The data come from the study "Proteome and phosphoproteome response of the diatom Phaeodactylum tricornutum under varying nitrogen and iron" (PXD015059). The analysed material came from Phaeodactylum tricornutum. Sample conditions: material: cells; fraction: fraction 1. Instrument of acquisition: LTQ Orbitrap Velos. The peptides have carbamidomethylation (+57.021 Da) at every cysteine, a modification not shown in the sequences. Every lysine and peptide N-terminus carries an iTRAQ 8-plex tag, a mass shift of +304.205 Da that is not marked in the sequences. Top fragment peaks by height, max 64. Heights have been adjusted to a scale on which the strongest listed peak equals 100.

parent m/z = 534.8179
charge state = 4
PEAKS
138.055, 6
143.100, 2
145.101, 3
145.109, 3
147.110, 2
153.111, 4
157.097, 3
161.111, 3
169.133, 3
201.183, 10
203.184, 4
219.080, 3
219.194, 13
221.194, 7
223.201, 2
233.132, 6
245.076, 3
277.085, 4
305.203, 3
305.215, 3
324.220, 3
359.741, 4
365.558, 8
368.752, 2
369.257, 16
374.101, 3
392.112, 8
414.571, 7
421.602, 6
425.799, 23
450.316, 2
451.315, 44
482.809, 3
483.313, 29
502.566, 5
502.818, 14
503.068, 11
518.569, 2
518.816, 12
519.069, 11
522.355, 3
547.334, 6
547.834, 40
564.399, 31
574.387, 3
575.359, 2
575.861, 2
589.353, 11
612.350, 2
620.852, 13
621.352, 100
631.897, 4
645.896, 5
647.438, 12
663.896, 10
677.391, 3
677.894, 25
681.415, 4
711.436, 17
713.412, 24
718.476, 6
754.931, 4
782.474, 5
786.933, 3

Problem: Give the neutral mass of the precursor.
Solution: The m/z less the proton mass (1.00728), all multiplied by 4, is 2135.242 Da.

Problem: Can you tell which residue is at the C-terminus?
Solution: Lysine, i.e. K.

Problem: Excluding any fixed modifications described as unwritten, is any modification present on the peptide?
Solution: Yes, the peptide carries oxidation on M5 and oxidation on M8.

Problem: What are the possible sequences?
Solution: KIDEM(ox)IAM(ox)LK
Reliability: almost certain
Lower-ranked matches: none found

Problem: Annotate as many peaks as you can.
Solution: {"219.08": "internal AM(ox)", "245.08": "internal DE", "277.09": "internal EM(ox)", "305.22": "whole tag", "369.26": "b1^2+", "374.10": "internal DEM(ox)-H2O", "392.11": "internal DEM(ox)", "425.80": "b2^2+", "451.32": "y1", "483.31": "b3^2+", "518.82": "prec-CH4SO^4+", "519.07": "prec-CH4SO^4+ isotope", "547.83": "b4^2+", "564.40": "y2", "612.35": "b5-H2O^2+", "621.35": "b5^2+", "647.44": "y3-CH4SO", "677.89": "b6^2+", "711.44": "y3", "713.41": "b7^2+", "718.48": "y4-CH4SO", "782.47": "y4", "786.93": "b8^2+"}

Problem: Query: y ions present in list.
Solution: y1, y2, y3 and y4.

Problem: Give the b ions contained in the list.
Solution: b1, b2, b3, b4, b5, b6, b7 and b8.